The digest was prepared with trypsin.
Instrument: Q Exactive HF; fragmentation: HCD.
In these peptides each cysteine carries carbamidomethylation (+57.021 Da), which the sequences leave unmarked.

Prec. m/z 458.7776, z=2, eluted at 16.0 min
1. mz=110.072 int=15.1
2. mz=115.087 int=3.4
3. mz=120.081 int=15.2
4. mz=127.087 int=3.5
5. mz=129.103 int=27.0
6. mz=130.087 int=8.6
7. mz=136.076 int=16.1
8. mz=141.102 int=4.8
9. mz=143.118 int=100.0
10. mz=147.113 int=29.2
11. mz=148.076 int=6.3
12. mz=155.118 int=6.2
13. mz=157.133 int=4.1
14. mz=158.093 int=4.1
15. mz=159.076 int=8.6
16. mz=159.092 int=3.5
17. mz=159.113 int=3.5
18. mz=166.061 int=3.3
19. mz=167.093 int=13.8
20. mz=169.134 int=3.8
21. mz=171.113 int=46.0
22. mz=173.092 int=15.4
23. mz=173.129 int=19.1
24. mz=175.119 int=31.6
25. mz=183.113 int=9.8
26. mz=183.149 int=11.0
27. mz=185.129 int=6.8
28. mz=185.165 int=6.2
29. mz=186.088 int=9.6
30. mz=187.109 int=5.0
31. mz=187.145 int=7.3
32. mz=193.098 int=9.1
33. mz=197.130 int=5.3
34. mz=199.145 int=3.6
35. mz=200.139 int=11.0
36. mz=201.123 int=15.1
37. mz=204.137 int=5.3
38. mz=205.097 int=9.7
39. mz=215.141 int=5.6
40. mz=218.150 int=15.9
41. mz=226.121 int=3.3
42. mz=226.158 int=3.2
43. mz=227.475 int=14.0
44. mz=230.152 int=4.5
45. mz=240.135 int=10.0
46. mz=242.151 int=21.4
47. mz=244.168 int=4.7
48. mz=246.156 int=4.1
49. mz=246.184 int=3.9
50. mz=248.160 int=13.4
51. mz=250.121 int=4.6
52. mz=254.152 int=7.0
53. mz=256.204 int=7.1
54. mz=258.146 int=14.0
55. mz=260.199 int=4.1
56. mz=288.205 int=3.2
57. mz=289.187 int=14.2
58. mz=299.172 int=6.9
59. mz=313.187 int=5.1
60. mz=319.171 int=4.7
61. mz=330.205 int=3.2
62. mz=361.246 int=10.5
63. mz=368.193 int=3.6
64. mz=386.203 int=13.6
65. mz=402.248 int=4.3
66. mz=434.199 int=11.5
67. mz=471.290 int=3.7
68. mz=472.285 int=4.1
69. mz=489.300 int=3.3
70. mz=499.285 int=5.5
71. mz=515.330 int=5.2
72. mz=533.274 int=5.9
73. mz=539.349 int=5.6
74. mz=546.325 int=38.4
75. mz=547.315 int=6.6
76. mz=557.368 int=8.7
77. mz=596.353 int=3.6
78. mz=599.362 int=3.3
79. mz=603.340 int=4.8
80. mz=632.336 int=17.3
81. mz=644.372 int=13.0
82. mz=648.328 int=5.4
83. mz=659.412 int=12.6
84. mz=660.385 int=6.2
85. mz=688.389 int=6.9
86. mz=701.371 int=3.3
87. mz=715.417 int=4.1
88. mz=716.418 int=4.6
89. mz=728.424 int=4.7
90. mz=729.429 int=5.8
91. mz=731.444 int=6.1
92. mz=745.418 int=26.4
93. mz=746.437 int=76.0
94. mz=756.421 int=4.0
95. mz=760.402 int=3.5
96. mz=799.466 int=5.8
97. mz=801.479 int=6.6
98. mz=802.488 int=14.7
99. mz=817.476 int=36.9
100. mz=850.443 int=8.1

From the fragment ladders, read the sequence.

The precursor appears at m/z 458.7776 with charge 2+; its neutral mass is 915.541 Da.

y ladder as read from the C-terminus, with water plus a proton (19.018) as the base:
y1 147.113: +128.095 = K
y2 248.160: +101.047 = T
y3 361.246: +113.086 = L/I
y4 489.300: +128.054 = Q
y5 546.325: +57.025 = G
y6 659.412: +113.087 = L/I
y7 746.437: +87.025 = S
y8 817.476: +71.039 = A
Spacing between the final y ion and MH+: 99.07 = V

Reading the b ions from the N-terminus, with a proton (1.007) as the start:
b2 171.113: +170.106 = possibly A + V, or G + L/I (order not shown)
b3 258.146: +87.033 = S

matched_peptide = VASLGQITK; calculated_mass = 915.539 Da. Caveat: nothing in these steps tells L from I.

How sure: 99%
Peak assignments: 129.10: y1-H2O | 130.09: y1-NH3 | 143.12: a2 | 147.11: y1 | 171.11: b2 | 230.15: a3 | 240.14: b3-H2O | 248.16: y2 | 258.15: b3 | 299.17: int LGQ | 330.21: y6++ | 361.25: y3 | 386.20: int SLGQ | 471.29: y4-H2O | 472.29: y4-NH3 | 489.30: y4 | 546.33: y5 | 659.41: y6 | 728.42: y7-H2O | 746.44: y7 | 799.47: y8-H2O | 817.48: y8